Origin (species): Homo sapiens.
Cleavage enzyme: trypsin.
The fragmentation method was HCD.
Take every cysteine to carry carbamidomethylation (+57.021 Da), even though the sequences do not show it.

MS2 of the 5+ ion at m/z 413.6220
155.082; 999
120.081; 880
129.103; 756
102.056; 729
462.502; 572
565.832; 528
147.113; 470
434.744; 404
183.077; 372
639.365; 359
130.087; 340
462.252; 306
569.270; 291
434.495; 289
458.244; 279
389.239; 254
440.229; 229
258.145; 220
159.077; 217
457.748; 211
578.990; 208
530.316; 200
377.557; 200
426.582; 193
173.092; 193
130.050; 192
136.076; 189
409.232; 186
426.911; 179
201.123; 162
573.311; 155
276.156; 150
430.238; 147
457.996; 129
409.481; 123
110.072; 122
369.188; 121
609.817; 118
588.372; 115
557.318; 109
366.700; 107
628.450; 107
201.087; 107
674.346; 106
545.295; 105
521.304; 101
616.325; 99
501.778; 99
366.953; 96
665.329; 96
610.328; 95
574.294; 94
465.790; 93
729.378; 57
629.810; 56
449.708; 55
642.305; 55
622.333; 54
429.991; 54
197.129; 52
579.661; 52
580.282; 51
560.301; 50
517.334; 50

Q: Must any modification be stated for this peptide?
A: No, none.

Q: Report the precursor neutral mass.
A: 2063.074 Da [(m/z − 1.00728) × 5].

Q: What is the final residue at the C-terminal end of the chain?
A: K (lysine).

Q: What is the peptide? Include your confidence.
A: EAETRAEFAERSVAKLEK [99%]

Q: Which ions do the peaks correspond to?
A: 102.056 (a1); 120.081 (immonium F); 129.103 (y1-H2O); 130.087 (y1-NH3); 147.113 (y1); 173.092 (a2); 183.077 (b2-H2O); 201.087 (b2); 258.145 (y2-H2O); 276.156 (y2); 377.557 (y10+++); 389.239 (y3); 426.582 (y11+++); 465.790 (y8++); 517.334 (y4); 521.304 (y9-H2O++); 530.316 (y9++); 557.318 (y10-NH3++); 565.832 (y10++); 569.270 (b5-H2O); 578.990 (y15+++); 588.372 (y5); 639.365 (y11++)